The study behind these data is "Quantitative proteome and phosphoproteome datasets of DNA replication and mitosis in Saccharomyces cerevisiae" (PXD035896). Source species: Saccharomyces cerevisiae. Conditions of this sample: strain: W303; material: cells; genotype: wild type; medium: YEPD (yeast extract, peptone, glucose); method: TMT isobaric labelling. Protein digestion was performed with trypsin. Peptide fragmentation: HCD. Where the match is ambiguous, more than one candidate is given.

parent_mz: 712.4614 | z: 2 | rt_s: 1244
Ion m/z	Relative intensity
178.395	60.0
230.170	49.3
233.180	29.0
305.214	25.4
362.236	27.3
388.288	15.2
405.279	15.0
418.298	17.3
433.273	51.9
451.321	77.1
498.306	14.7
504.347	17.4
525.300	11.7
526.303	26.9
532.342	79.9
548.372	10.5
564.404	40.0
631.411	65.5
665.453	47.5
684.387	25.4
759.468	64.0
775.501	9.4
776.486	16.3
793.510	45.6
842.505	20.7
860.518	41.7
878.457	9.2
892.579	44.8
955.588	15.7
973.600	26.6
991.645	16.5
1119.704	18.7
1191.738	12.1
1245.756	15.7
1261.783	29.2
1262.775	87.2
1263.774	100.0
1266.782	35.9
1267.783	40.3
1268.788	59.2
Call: [TMTpro]-GAVVQTLK[TMTpro]
Conf.: 99%
Competing matches: none
Modifications: a TMTpro tag on the N-terminus and a TMTpro tag on K8; Calculated monoisotopic mass: 1422.9055 Da; Precursor error: +1.9 ppm; Bond coverage: 7 of 7; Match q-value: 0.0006; Source protein: SWI5-dependent HO expression protein 3 (SHE3, P38272); Position in protein: 283-290; Protein's organism: Saccharomyces cerevisiae; Precursor neutral mass: 1422.908 Da
Fragment ions: 305.214 = whole tag, 362.236 = b1, 405.279 = a2, 433.273 = b2, 451.321 = y1, 504.347 = a3, 532.342 = b3, 564.404 = y2, 631.411 = b4, 665.453 = y3, 759.468 = b5, 775.501 = y4-H2O, 776.486 = y4-NH3, 793.510 = y4, 842.505 = b6-H2O, 860.518 = b6, 892.579 = y5, 955.588 = b7-H2O, 973.600 = b7, 991.645 = y6